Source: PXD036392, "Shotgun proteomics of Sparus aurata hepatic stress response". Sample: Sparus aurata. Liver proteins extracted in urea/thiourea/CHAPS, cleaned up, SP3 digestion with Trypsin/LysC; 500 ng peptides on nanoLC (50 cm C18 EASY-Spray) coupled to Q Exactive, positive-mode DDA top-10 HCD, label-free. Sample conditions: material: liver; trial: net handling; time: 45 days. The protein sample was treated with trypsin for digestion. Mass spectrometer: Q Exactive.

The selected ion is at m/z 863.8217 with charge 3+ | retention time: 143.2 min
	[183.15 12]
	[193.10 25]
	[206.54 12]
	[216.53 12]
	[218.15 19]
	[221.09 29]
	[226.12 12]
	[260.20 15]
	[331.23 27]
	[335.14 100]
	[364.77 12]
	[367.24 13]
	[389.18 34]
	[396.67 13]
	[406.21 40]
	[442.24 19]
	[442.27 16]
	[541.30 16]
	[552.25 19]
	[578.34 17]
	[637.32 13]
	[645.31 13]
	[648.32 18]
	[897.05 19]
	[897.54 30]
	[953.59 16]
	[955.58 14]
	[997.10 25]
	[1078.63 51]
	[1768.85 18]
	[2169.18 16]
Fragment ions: 193.10 -> a_2 | 221.09 -> b_2 | 260.20 -> y_2 | 331.23 -> y_3 | 335.14 -> b_3 | 367.24 -> internal PAVV | 442.27 -> y_4-NH3 | 897.05 -> y_17++ | 897.54 -> y_17++ iso1 | 953.59 -> y_18++ | 997.10 -> y_19++ | 1078.63 -> y_20++
Call: YGNVYSIFIGPRPAVVINGLQALK, good, 90%
Calculated mass: 2588.4479 Da
Explained intensity: 53%
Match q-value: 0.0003